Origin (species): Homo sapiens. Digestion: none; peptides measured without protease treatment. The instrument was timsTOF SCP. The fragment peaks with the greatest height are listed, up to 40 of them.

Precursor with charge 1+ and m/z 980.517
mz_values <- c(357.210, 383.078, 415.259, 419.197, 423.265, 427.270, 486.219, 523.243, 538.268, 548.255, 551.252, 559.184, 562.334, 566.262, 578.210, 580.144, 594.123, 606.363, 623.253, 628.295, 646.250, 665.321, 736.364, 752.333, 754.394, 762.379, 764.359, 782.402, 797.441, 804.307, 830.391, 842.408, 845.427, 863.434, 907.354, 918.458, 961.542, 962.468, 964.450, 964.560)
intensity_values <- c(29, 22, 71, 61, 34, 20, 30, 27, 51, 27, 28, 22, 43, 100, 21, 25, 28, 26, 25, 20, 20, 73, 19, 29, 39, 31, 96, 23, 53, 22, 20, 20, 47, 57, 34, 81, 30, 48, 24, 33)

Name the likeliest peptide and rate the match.
TPGYFPTVV, 99%

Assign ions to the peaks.
415.259 y4, 562.334 y5, 782.402 y7, 419.197 b4, 566.262 b5, 764.359 b7, 863.434 b8, 548.255 b5-18, 845.427 b8-18, 538.268 a5, 736.364 a7